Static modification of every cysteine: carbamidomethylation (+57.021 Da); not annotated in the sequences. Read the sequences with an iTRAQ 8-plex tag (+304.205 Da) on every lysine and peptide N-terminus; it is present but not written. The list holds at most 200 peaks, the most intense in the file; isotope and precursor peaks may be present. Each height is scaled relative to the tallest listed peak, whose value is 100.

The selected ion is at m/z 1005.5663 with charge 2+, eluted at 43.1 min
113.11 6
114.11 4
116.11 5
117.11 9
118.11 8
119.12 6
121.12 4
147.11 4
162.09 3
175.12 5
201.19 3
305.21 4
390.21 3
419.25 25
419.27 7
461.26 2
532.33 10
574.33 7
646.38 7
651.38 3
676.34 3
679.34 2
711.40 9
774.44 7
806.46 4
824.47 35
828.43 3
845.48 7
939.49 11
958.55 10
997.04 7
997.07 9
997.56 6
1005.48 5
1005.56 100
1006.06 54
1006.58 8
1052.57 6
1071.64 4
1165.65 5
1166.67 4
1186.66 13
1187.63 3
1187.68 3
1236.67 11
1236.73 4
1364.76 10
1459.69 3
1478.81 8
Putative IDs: {"NLNQALLDLHALGSAR": "99%"}
Chemical formula: C80[13C]7H148N27[15N]O26 | Calculated monoisotopic mass: 2009.1325 Da | Mass error: -7.2 ppm | Measured neutral mass: 2009.118 Da | Residues the ladder does not order: A11-L12, G13-A15
Interpreted peaks:
1005.56  prec++
1006.06  prec++ iso1
824.47  y8
419.25  b1
1186.66  b8
939.49  y9
1364.76  y13
532.33  b2
958.55  b6
711.40  y7
117.11  tag reporter
997.07  prec-NH3++
118.11  tag reporter
1478.81  y14
574.33  y6
646.38  b3
774.44  b4
845.48  b5
113.11  tag reporter
119.12  tag reporter
997.56  prec-NH3++ iso1
1052.57  y10
116.11  tag reporter
175.12  y1
1165.65  y11
305.21  tag ion
114.11  tag reporter
806.46  y8-H2O
1071.64  b7
390.21  y4
461.26  y9-H2O++

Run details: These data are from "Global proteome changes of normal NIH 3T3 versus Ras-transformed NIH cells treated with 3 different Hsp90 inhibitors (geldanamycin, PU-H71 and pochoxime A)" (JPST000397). Material from Mus musculus was analysed. Experimental condition: material: cultured fibroblast cells; time: 24 h treatment; medium: DMEM with 10% fetal bovine serum; mixed in run: normal NIH-3T3 and Ras-transformed NIH-3T3 cells treated with vehicle (DMSO), geldanamycin, PU-H71 or pochoxime A. Protein cleavage by trypsin. Instrument = TripleTOF 5600.